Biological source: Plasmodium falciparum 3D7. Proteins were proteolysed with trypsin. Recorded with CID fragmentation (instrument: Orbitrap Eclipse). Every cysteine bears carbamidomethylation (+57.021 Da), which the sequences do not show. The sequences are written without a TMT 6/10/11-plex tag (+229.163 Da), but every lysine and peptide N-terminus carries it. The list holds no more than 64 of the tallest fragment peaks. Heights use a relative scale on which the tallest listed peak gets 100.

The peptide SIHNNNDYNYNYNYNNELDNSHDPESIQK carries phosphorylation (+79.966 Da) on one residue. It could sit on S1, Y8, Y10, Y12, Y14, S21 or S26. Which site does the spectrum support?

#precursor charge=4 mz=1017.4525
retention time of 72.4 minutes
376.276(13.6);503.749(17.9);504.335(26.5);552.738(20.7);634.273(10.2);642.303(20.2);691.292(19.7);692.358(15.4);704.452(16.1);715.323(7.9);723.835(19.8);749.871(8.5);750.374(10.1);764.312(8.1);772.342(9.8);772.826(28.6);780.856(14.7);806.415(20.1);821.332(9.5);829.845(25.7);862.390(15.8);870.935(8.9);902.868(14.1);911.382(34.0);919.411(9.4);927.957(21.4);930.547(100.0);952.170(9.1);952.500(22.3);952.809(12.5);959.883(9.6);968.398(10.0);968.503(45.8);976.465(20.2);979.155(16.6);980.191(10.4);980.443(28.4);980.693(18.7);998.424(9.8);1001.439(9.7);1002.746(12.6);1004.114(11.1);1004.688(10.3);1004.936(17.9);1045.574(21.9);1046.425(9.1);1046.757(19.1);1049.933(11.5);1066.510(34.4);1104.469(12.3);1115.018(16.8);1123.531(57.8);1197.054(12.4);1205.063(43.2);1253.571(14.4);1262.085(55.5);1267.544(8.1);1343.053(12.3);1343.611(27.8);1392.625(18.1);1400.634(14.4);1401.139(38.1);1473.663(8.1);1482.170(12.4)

The assignment to S1 agrees with b7^2+ at 552.738, b7 at 1104.469 and y22^2+ at 1482.170, while the assignment to Y8 does not. The modification must be on S1, not on Y10, to fit b7^2+ at 552.738, b9^2+ at 691.292 and y20^2+ at 1343.611. b10^2+ at 772.826, y18^2+ at 1205.063 and y19^2+ at 1262.085 can be explained by S1 but not by Y12. The modification lies on S1, hence S[+79.9663]IHNNNDYNYNYNYNNELDNSHDPESIQK.

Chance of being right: 99%
Peak identities:
  376.276 y1
  503.749 b7-H3PO4^2+
  504.335 y2
  552.738 b7^2+
  634.273 b8^2+
  642.303 b9-H3PO4^2+
  691.292 b9^2+
  692.358 y10^2+
  704.452 y4
  723.835 b10-H3PO4^2+
  749.871 y11^2+
  750.374 y11^2+ 13C
  764.312 b10-NH3^2+
  772.826 b10^2+
  780.856 b11-H3PO4^2+
  806.415 y12^2+
  821.332 b11-NH3^2+
  829.845 b11^2+
  862.390 b12-H3PO4^2+
  870.935 y13^2+
  902.868 b12-NH3^2+
  911.382 b12^2+
  919.411 b13-H3PO4^2+
  927.957 y14^2+
  930.547 y6
  959.883 b13-NH3^2+
  968.398 b13^2+
  976.465 y15-NH3^2+
  1045.574 y7
  1046.425 b23^3+
  1046.757 b23^3+ 13C
  1049.933 b14^2+
  1066.510 y16^2+
  1104.469 b7
  1115.018 y17-NH3^2+
  1123.531 y17^2+
  1205.063 y18^2+
  1253.571 y19-NH3^2+
  1262.085 y19^2+
  1267.544 b8
  1343.611 y20^2+
  1400.634 y21^2+
  1401.139 y21^2+ 13C
  1473.663 y22-NH3^2+
  1482.170 y22^2+